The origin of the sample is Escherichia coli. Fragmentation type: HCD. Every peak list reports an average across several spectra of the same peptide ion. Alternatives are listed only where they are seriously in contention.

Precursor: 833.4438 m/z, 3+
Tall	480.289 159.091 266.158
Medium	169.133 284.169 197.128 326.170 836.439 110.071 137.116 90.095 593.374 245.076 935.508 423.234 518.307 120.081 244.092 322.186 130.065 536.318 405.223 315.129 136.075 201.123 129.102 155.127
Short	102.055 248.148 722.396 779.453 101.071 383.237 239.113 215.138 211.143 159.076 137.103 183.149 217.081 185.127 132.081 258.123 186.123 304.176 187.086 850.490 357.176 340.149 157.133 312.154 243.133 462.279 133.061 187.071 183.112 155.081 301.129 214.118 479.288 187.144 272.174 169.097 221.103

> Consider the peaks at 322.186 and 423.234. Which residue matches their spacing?
The two peaks differ by 101.048; this matches threonine (T), residue mass 101.048.

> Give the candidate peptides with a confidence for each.
AIHTLWNVLDELDQAWLPVEK[Label:13C(6)15N(2)] [0.99]

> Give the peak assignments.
[(155.13, "y1"), (284.17, "y2"), (383.24, "y3"), (480.29, "y4"), (593.37, "y5"), (779.45, "y6"), (850.49, "y7"), (185.13, "b2"), (322.19, "b3"), (423.23, "b4"), (536.32, "b5"), (722.40, "b6"), (836.44, "b7"), (935.51, "b8"), (137.12, "y1-H2O"), (266.16, "y2-H2O"), (462.28, "y4-H2O"), (304.18, "b3-H2O"), (405.22, "b4-H2O"), (518.31, "b5-H2O"), (157.13, "a2"), (169.13, "PV-CO internal"), (183.15, "LP-CO internal"), (186.12, "NV-CO internal"), (187.14, "TL-CO internal"), (197.13, "PV internal"), (211.14, "LP internal"), (214.12, "NV internal"), (215.14, "TL internal"), (217.08, "DE-CO internal"), (221.10, "HT-H2O internal"), (239.11, "HT internal"), (243.13, "EL internal"), (244.09, "DQ internal"), (245.08, "DE internal"), (258.12, "AW internal"), (301.13, "WN internal"), (315.13, "DQA internal"), (326.17, "PVE internal"), (357.18, "LDQ internal"), (101.07, "imm Q"), (102.06, "imm E"), (110.07, "imm H"), (159.09, "imm W")]

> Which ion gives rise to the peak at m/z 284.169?
The peak at m/z 284.169 belongs to y2, i.e. the last 2 residues (EK), charge 1+.

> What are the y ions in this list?
y1, y2, y3, y4, y5, y6 and y7.

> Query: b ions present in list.
b2, b3, b4, b5, b6, b7 and b8.